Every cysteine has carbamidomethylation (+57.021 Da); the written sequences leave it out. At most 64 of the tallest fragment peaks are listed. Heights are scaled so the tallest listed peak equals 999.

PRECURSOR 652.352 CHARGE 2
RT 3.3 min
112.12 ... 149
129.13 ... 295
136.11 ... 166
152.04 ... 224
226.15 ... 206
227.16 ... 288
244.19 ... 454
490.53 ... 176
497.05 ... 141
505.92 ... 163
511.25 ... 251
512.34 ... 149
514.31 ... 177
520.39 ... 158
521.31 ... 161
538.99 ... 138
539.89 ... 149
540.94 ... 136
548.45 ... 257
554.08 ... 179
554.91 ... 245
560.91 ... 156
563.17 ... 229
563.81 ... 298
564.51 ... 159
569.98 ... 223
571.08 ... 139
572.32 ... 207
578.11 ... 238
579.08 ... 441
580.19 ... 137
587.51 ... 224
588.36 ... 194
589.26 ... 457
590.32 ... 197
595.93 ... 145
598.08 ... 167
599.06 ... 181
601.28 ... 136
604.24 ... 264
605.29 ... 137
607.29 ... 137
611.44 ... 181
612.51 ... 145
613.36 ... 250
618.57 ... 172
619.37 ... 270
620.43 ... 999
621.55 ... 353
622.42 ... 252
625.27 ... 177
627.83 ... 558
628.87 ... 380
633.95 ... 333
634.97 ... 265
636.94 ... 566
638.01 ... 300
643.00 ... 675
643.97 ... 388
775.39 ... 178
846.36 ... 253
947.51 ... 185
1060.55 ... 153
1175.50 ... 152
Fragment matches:
  589.26 y5
  775.39 y7
  846.36 y8
  947.51 y9
  1060.55 y10
  1175.50 y11
  244.19 b2
  129.13 y1-H2O
  514.31 y4-H2O
  226.15 b2-H2O
  227.16 b2-NH3
  511.25 b5-H2O
  572.32 y5-NH3 or a6
  643.00 precursor-H2O++
  590.32 y5 M+1
First choice: KDLTAADGQTRK - confident
Formula: C53H94N18O20
Intensity explained: 26%
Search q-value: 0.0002
Source protein: Chaperedoxin (cnoX, P77395)
Species: Escherichia coli
Precursor neutral mass: 1302.689 Da

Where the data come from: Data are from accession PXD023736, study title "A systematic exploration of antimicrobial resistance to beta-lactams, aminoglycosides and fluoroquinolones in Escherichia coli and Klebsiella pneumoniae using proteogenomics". The sample material stems from Escherichia coli. Conditions of this sample: material: cell pellet; medium: Mueller-Hinton II broth; time: overnight culture. The proteins were cleaved with trypsin. The instrument in this experiment was Orbitrap Fusion Lumos; ions were fragmented by HCD. Expect fragment mass errors of up to 0.5 m/z.